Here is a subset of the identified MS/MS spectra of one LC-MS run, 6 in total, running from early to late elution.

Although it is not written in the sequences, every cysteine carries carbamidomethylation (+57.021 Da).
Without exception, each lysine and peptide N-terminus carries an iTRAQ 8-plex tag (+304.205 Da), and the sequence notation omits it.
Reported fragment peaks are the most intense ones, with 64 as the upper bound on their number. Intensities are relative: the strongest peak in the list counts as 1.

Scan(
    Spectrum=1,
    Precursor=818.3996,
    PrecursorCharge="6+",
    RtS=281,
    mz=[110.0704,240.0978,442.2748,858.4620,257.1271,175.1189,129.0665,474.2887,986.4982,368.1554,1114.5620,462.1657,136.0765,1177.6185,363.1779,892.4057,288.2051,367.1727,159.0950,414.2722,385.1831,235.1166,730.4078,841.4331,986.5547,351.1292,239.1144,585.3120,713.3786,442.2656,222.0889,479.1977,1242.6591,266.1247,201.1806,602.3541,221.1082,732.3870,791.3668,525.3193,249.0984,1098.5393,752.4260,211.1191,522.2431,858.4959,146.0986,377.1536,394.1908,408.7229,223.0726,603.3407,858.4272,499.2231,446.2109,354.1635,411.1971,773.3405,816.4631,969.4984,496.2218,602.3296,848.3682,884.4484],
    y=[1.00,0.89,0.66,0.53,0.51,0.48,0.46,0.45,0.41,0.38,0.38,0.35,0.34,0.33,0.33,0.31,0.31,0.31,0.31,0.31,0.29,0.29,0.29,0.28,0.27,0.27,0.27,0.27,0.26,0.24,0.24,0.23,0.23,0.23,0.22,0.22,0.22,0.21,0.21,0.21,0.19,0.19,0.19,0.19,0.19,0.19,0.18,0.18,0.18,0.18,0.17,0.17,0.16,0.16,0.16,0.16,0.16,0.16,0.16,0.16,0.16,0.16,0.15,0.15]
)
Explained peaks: 110.0704 immonium H; 136.0765 immonium Y; 159.0950 immonium W; 175.1189 y1; 288.2051 y2; 363.1779 internal PQH; 385.1831 internal QQQ; 408.7229 b4++; 414.2722 a1; 442.2748 b1; 474.2887 y3; 522.2431 internal QQQH; 585.3120 y4-NH3; 602.3296 y4; 713.3786 y5-NH3; 730.4078 y5; 791.3668 internal PHQYQH; 841.4331 y6-NH3; 858.4620 y6; 969.4984 y7-NH3; 986.4982 y7; 1114.5620 y8; 1242.6591 y9
Best candidate: HM[+15.9949]VQPQHPHQYQHYQQNQQQHQQQQQQQQQQQWLR
How sure: strong, 90%
PTMs: oxidation on M2
Chemical formula: C202[13C]7H310N73[15N]O63S
Order taken from the database: M2-Q4, P5-Q26

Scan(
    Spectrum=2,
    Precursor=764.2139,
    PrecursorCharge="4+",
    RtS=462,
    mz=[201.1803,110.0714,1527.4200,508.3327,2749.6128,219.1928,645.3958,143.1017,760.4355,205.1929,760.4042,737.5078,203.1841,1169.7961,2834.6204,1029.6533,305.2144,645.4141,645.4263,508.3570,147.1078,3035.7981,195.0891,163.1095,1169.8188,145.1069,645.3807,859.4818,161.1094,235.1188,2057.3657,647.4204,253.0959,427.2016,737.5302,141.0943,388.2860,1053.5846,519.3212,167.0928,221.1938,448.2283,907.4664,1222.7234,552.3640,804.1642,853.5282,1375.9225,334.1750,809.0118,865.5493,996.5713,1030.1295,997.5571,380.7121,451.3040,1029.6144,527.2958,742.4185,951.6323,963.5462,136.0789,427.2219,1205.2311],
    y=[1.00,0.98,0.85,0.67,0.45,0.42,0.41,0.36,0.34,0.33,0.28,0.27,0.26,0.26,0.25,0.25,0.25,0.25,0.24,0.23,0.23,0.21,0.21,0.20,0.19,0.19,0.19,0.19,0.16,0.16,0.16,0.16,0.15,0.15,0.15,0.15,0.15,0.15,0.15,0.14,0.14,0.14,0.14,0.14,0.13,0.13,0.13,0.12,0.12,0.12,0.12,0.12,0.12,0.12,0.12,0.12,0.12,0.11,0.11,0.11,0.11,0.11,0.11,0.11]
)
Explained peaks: 110.0714 immonium H; 305.2144 tag ion; 380.7121 y4++; 448.2283 internal PHVN; 508.3327 y2; 527.2958 y7++; 645.3958 y3; 737.5078 b1; 742.4185 y4-H2O; 760.4355 y4; 809.0118 b6++; 859.4818 y5; 865.5493 b7++; 996.5713 y6; 1029.6533 b11++; 1053.5846 y7; 1169.8188 b2; 1205.2311 b14++; 1527.4200 prec++
Best candidate: KKPHVNIGTIGHVDHGK
How sure: very strong, 99%
PTMs: only the fixed ones
Chemical formula: C109[13C]28H229N39[15N]4O34
Order taken from the database: P3-N6, G8-I10, G16-K17

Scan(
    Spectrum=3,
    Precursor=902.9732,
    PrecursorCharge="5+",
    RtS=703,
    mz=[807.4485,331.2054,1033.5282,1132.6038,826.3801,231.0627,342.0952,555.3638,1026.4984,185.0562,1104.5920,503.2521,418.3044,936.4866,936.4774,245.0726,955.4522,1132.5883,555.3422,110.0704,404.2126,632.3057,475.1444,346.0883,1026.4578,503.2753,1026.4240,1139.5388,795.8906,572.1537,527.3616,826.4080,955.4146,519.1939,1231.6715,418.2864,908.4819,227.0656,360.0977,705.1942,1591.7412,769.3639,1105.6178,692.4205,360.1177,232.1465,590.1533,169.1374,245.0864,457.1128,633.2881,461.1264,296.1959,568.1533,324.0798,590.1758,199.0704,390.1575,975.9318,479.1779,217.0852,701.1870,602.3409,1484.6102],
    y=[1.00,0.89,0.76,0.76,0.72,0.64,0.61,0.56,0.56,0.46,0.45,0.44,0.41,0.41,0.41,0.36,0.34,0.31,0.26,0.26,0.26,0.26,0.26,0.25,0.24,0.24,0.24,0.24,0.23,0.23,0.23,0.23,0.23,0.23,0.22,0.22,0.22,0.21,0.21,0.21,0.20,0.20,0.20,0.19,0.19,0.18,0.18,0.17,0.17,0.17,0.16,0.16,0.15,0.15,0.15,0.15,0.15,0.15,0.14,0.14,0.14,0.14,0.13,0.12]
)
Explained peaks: 110.0704 immonium H; 231.0627 internal DD; 296.1959 internal PVV; 331.2054 y3; 346.0883 internal DDD; 418.3044 b1; 503.2521 y5; 519.1939 internal HHDE; 527.3616 a2; 555.3638 b2; 632.3057 y6; 692.4205 b3; 769.3639 y7; 795.8906 b11++; 807.4485 b4; 826.3801 y8; 936.4866 b5; 955.4146 y9; 1026.4578 y10; 1033.5282 b6; 1132.6038 b7; 1139.5388 y11; 1231.6715 b8; 1484.6102 y14
Best candidate: IHHDEPVVEDDEDDEDDDDEDDEDDDIAEGHEGDVGR
How sure: very strong, 99%
PTMs: only the fixed ones
Chemical formula: C172[13C]7H260N49[15N]O87
Order taken from the database: E9-D11, E12-E23, G33-D34, V35-R37

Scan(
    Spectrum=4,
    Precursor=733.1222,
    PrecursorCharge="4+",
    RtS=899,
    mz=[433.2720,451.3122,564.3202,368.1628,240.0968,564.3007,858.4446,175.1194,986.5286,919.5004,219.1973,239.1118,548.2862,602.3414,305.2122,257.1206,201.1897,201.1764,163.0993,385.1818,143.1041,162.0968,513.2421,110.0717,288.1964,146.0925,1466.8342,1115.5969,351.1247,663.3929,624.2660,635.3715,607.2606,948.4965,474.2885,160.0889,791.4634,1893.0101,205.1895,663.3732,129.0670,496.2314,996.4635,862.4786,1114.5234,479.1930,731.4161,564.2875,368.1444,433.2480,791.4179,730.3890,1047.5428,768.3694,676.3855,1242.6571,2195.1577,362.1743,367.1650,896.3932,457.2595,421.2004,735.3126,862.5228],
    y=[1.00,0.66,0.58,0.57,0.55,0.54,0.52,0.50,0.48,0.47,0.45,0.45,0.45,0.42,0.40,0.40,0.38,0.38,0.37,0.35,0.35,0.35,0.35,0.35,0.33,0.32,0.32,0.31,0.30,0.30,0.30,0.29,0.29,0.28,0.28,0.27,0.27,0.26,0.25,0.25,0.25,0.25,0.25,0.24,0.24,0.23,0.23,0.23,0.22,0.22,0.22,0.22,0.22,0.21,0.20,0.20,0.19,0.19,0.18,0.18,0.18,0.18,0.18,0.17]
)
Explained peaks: 175.1194 y1; 305.2122 tag ion; 385.1818 internal QQQ; 433.2720 b1; 457.2595 y3-NH3; 474.2885 y3; 513.2421 internal QQQQ; 564.3202 b2; 602.3414 y4; 663.3732 b3; 730.3890 y5; 858.4446 y6; 919.5004 b5; 986.5286 y7; 1047.5428 b6; 1242.6571 y9
Best candidate: QMVQQQQQQQQQQQQQQWLR
How sure: very strong, 99%
PTMs: only the fixed ones
Chemical formula: C115[13C]7H197N42[15N]O39S
Order taken from the database: W18-L19

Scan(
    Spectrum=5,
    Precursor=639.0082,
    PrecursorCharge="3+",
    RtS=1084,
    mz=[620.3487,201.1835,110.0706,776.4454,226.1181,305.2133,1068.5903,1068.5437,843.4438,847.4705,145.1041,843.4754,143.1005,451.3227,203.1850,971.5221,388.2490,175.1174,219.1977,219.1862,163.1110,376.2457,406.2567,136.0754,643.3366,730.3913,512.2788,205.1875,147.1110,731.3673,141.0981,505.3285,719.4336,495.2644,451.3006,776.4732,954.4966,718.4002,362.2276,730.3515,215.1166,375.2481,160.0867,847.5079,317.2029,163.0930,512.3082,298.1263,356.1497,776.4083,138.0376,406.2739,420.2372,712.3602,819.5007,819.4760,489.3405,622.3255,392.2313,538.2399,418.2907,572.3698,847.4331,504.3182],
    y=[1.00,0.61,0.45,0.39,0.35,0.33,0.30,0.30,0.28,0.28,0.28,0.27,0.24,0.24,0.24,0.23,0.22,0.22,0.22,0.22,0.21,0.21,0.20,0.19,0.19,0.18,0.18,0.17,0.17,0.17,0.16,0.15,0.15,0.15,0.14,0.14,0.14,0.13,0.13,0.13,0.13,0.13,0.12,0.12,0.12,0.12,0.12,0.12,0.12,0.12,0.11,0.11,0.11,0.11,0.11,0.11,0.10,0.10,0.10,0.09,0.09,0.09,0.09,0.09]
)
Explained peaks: 110.0706 immonium H; 175.1174 y1; 226.1181 internal GAP; 406.2567 b1; 495.2644 y4-NH3; 505.3285 b2; 620.3487 b3; 643.3366 y5; 712.3602 y6-H2O; 719.4336 b4; 730.3515 y6; 776.4454 b5; 819.4760 a6; 843.4438 y7; 847.4705 b6; 954.4966 y8-NH3; 971.5221 y8; 1068.5437 y9
Best candidate: TVDVGAPQLSMHSIR
How sure: very strong, 99%
PTMs: only the fixed ones
Chemical formula: C75[13C]7H139N24[15N]O25S
Order taken from the database: M11-I14

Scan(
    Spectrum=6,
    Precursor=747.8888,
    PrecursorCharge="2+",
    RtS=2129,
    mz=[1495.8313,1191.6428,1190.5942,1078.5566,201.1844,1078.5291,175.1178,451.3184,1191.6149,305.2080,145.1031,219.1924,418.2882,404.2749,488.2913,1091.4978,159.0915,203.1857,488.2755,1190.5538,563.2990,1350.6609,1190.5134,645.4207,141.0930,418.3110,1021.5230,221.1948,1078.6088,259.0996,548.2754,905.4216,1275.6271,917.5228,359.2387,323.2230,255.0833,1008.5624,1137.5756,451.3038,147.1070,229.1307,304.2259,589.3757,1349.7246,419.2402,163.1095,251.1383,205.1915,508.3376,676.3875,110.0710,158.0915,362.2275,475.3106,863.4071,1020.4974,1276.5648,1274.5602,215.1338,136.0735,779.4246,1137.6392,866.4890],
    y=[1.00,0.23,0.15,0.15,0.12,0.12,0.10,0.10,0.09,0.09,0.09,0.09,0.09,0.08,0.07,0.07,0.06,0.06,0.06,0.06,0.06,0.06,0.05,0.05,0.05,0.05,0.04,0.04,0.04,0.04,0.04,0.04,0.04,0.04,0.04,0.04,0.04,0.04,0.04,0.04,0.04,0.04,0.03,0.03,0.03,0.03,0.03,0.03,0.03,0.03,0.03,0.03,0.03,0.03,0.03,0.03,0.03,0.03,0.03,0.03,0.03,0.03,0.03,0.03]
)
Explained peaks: 158.0915 y1-NH3; 175.1178 y1; 305.2080 tag ion; 404.2749 b1; 419.2402 y3; 548.2754 y4; 863.4071 y7; 1091.4978 y9
Best candidate: VLDEADEMLR
How sure: strong, 90%
PTMs: only the fixed ones
Chemical formula: C56[13C]7H107N16[15N]O22S
Order taken from the database: L2-D3, E4-D6, M8-L9
Likely co-fragmented peptide: IGGLTFDELAR, 2+, precursor 748.42. Ions: 359.2387 y3; 488.2755 y4; 645.4207 b4; 1008.5624 b7; 1021.5230 y9

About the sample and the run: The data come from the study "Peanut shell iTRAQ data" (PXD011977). The sample derives from Arachis hypogaea. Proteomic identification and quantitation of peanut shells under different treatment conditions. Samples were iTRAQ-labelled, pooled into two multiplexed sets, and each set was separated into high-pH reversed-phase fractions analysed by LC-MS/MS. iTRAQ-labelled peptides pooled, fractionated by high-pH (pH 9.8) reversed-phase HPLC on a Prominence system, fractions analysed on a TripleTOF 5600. Protein cleavage by trypsin. Mass spectrometer used: TripleTOF 5600.